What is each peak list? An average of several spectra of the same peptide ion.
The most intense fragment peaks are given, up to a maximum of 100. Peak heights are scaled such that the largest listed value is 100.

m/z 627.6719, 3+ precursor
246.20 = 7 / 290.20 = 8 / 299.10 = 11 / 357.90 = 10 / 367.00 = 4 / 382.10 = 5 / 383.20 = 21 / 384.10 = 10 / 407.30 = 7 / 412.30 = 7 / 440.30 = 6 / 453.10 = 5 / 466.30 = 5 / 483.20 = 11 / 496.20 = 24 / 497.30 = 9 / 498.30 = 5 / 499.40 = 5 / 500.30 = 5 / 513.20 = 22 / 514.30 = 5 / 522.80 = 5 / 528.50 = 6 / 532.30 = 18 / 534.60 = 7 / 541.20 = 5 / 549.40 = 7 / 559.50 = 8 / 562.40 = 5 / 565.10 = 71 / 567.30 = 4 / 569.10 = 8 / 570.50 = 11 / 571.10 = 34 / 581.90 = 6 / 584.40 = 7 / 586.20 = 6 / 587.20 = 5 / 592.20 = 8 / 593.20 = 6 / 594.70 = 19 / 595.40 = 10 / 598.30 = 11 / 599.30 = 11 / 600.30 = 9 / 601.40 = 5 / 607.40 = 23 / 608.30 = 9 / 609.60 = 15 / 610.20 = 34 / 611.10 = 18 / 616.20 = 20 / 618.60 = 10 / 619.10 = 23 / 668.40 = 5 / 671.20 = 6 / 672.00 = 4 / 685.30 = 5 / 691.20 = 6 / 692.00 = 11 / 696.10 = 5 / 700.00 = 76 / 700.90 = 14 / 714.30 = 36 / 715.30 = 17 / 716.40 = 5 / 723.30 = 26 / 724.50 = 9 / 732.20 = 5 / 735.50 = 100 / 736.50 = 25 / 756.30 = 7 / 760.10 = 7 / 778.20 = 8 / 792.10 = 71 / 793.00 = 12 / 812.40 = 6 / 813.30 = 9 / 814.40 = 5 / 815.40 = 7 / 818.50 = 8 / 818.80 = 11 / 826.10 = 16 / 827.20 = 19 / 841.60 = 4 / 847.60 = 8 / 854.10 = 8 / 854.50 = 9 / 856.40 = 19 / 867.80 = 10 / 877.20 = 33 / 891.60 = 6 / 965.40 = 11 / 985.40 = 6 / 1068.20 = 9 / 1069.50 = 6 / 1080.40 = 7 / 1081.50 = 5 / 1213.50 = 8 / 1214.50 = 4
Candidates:
* VAQIAGKPSSEVSMIHAR - 99%
Bonds covered: 12 of 17; Order taken from the database: G6-K7, P8-E11, S13-M14
Peaks accounted for:
735.50  y14++
700.00  y13++
792.10  y15++
714.30  y6+
571.10  y16+++
610.20  y5-NH3+
496.20  y4+
607.40  y11++
383.20  y3+
594.70  y17+++
856.40  y16++
611.10  y5-NH3+ isotope
715.30  y6+ isotope
299.10  b3+
818.80  b16++
483.20  b5+
357.90  y6++
497.30  y4+ isotope
813.30  y7+
854.10  b17++
1213.50  y11+
584.40  b12++
246.20  y2+
412.30  b4+
891.60  y17++
668.40  b7+
814.40  y7+ isotope
1214.50  y11+ isotope

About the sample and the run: The sample originates from Escherichia coli. Fragmentation type: CID. Fragment masses are of low resolution, good to about 0.5 m/z.